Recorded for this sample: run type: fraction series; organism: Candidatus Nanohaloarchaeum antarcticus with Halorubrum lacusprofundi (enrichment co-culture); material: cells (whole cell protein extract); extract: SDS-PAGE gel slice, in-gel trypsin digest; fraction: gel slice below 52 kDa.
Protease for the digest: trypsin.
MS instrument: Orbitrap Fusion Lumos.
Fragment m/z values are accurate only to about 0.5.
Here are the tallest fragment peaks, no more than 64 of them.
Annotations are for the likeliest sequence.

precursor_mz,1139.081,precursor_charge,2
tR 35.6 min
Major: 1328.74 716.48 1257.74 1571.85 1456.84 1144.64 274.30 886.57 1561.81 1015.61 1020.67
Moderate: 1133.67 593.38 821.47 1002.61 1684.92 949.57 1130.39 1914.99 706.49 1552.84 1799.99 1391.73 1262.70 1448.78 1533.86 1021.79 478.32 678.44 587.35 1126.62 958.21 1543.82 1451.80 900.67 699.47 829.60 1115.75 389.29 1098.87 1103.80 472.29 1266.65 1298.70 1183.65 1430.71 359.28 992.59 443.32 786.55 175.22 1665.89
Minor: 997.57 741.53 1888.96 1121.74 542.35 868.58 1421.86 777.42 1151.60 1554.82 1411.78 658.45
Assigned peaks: y1 +R (175.22), y2 +V (274.30), y3 +D (389.29), y6 +PMV (716.48), y7 +I (829.60), y8 +G (886.57), y9 +E (1015.61), y10 +E (1144.64), y11 +I (1257.74), y12 +A (1328.74), y13 +K (1456.84), y14 +D (1571.85), y14++ (786.55), y15 +I (1684.92), y16 +D (1799.99), y16++ (900.67), y17 +D (1914.99), y17++ (958.21), y19++ +YK (1103.80), b4 (478.32), b5 +D (593.38), b6 +I (706.49), b7 +D (821.47), b8 +K (949.57), b9 +A (1020.67), b10 +I (1133.67), b11 +E (1262.70), b12 +E (1391.73), b13 +G (1448.78), b14 +I (1561.81), b17 +PMV (1888.96), y6-NH3 (699.47), y8-H2O (868.58), y9-H2O (997.57), y10-H2O (1126.62), y14-NH3 (1554.82), b9-H2O (1002.61), b10-H2O (1115.75), b13-H2O (1430.71), b14-H2O (1543.82), a6 (678.44), a9 (992.59), a14 (1533.86), precursor-H2O++ (1130.39), b9 isotope (1021.79)
What it could be:
1. AYKDDIDKAIEEGIPMVDVR (99%)
Modifications: none
Backbone bonds with an ion: 16 of 19
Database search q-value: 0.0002
Precursor neutral mass: 2276.147 Da
Stretches of unproven order: Y2-K3, P15-V17